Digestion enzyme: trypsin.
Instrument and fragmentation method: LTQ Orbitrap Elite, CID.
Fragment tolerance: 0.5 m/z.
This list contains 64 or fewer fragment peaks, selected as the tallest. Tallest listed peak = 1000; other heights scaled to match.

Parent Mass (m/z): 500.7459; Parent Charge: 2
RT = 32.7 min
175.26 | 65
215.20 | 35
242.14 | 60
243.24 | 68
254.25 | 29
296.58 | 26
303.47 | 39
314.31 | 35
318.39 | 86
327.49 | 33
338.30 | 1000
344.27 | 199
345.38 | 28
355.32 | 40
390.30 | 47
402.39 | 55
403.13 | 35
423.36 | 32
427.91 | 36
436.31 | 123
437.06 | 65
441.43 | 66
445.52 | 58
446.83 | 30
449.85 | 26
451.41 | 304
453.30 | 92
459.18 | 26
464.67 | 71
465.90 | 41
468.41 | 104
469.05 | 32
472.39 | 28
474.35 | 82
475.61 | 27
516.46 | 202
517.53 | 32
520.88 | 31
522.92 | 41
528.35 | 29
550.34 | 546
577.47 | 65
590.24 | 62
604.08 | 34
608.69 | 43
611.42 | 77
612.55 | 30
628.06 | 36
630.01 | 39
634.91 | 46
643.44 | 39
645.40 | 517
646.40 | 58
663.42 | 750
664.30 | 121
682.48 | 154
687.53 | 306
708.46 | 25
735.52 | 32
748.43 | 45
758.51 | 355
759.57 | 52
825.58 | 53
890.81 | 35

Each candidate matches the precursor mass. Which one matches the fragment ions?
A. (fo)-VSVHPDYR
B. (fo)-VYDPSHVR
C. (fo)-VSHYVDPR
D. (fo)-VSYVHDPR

The answer is A, (fo)-VSVHPDYR. Matches among the b and y ions: 11 for A, 4 for B, 4 for C and 3 for D.

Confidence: strong
Fragment annotation: y1 = 175.26; y2 = 338.30; y3 = 453.30; y4 = 550.34; y5 = 687.53; y5^2 = 344.27; b2 = 215.20; b3 = 314.31; b4 = 451.41; b6 = 663.42; y3-NH3 = 436.31; b6-H2O = 645.40; a4 = 423.36; b6-H2O iso1 = 646.40; b6 iso1 = 664.30